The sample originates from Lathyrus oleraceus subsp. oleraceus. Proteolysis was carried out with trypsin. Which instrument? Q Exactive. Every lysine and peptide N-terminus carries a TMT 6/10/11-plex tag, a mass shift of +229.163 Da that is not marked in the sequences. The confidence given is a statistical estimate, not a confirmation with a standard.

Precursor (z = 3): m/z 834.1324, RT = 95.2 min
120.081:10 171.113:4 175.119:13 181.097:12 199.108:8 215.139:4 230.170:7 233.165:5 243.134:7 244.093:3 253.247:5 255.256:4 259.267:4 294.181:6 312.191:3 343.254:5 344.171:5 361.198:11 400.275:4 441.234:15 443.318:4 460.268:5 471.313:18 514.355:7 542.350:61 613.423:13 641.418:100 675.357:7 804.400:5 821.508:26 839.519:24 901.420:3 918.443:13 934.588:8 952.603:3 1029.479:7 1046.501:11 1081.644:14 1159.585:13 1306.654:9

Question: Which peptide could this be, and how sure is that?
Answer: LGAAVPTIELFLQNENTVWR [confident]

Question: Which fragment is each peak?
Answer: {"120.08": "immonium F", "171.11": "int AV", "175.12": "y1+", "181.10": "int PT-H2O", "199.11": "int PT", "215.14": "int TI", "230.17": "cleaved tag", "243.13": "int IE", "244.09": "int NE", "294.18": "int PTI-H2O", "312.19": "int PTI", "343.25": "b1+", "344.17": "y2-NH3+", "361.20": "y2+", "400.28": "b2+", "441.23": "int PTIE", "443.32": "a3+", "460.27": "y3+", "471.31": "b3+", "514.36": "a4+", "542.35": "b4+", "613.42": "a5+", "641.42": "b5+", "675.36": "y5+", "804.40": "y6+", "821.51": "b7-H2O+", "839.52": "b7+", "901.42": "y7-NH3+", "918.44": "y7+", "934.59": "b8-H2O+", "952.60": "b8+", "1029.48": "y8-NH3+", "1046.50": "y8+", "1081.64": "b9+", "1159.59": "y9+", "1306.65": "y10+"}

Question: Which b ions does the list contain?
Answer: b1, b2, b3, b4, b5, b7, b8 and b9.